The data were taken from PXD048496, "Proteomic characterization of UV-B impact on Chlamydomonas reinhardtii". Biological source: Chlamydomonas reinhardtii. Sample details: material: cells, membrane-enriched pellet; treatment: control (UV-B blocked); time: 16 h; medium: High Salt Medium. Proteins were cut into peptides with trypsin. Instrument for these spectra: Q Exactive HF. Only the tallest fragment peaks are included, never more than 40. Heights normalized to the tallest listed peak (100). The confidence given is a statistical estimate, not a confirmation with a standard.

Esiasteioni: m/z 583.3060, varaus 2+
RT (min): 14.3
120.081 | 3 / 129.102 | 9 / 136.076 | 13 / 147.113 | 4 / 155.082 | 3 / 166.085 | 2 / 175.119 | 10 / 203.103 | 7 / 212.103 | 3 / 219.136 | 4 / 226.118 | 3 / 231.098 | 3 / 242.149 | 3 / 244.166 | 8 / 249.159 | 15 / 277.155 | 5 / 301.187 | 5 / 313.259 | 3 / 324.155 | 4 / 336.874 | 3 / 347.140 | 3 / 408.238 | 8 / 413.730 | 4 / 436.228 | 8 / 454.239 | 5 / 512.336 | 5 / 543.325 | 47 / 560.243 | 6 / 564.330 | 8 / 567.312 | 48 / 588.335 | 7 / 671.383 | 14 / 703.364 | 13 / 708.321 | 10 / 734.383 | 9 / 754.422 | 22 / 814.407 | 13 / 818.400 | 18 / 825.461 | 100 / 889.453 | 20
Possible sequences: {"YLAM(ox)QPGITR": 0.90}
Mods: oxidation on M4; Calculated mass: 1164.5961 Da; Intensity explained: 54%; Backbone bonds with an ion: 4 of 9; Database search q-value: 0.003; From protein: Ferroxidase-like protein (FOX1, Q8LL91); Species: Chlamydomonas reinhardtii; Measured neutral mass: 1164.597 Da; Residues the ladder does not order: Y1-L2, A3-M4, P6-T9
Peak labels: 136.08 [imm. Y], 175.12 [y1], 249.16 [a2], 277.16 [b2], 347.14 [internal AM(ox)Q], 436.23 [y8-H2O²⁺], 543.33 [y5], 671.38 [y6], 754.42 [y7-CH4SO], 825.46 [y8-CH4SO], 889.45 [y8]